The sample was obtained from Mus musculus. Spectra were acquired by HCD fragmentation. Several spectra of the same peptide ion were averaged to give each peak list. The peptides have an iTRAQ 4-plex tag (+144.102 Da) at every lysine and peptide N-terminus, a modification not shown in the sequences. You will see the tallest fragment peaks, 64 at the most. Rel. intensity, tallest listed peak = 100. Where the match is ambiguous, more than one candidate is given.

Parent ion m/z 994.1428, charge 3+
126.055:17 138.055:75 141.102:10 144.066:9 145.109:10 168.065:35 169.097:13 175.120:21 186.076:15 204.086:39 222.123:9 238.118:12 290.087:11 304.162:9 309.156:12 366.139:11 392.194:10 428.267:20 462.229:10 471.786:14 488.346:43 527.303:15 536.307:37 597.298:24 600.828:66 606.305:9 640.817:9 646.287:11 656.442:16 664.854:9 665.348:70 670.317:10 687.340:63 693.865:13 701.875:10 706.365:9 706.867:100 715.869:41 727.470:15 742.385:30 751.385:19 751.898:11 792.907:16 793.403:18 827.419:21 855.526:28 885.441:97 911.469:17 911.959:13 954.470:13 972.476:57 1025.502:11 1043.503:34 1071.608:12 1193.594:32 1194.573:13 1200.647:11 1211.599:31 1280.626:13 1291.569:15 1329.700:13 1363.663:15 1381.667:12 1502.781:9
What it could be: {"AKPAAQSEEETATS[Phospho]PAASPTPQSAER": 0.60, "AKPAAQSEEETATSPAAS[Phospho]PTPQSAER": 0.30}
Organism: Mus musculus
Peak labels, taking the likeliest candidate:
141.10 PA-CO internal
145.11 tag ion
169.10 PA internal
175.12 y1
304.16 y2
428.27 b6^2
462.23 y4
471.79 b7^2
488.35 b2
527.30 b8-H2O^2
536.31 b8^2
597.30 y12-H2O^2
600.83 b9^2
606.31 y12^2
640.82 y13-H3PO4^2
656.44 b4
665.35 b10^2
670.32 y6-NH3
687.34 y6
706.87 b11-H2O^2
715.87 b11^2
727.47 b5
742.39 b12-H2O^2
751.39 b12^2
751.90 b12^2 M+1
792.91 b13-H2O^2
793.40 b13-NH3^2
855.53 b6
885.44 y8
954.47 y9-H2O
972.48 y9
1025.50 y10-H2O
1043.50 y10
1071.61 b8
1193.59 y12-H2O
1194.57 y12-NH3
1200.65 b9
1211.60 y12
1280.63 y13-H3PO4
1329.70 b10
1381.67 y14-H3PO4